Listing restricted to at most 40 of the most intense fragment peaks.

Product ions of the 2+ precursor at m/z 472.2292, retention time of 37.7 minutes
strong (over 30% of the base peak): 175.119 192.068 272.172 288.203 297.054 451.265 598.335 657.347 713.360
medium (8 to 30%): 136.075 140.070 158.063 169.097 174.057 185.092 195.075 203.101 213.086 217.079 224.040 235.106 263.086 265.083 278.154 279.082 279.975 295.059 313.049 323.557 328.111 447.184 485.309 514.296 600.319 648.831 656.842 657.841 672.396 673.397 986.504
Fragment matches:
  175.119 y1 +R
  288.203 y2 +L
  451.265 y3 +Y
  598.335 y4 +F
  713.360 y5 +D
  213.086 b2-H2O
  328.111 b3-H2O
  203.101 a2
  136.075 imm. Y
Top candidate: ETDFYLR, 99%
PTMs: none; Chemical formula: C43H62N10O14; Theoretical neutral mass: 942.4447 Da; Mass error: -0.9 ppm; Protein match: Activator of basal transcription 1 (Abt1, Q9QYL7); Protein positions: 184-190; Residues the ladder does not order: E1-T2

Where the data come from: The origin of the sample is Mus musculus. Experimental condition: strain: NIH-3T3; material: fibroblast cells; treatment: retroviral transduction of ARHGAP36-LAP; time: 24 hours after transduction; medium: DMEM with 10% calf serum; extract: LAP tandem affinity purification (anti-GFP and S-protein beads), on-bead digest. The proteins had been digested by trypsin.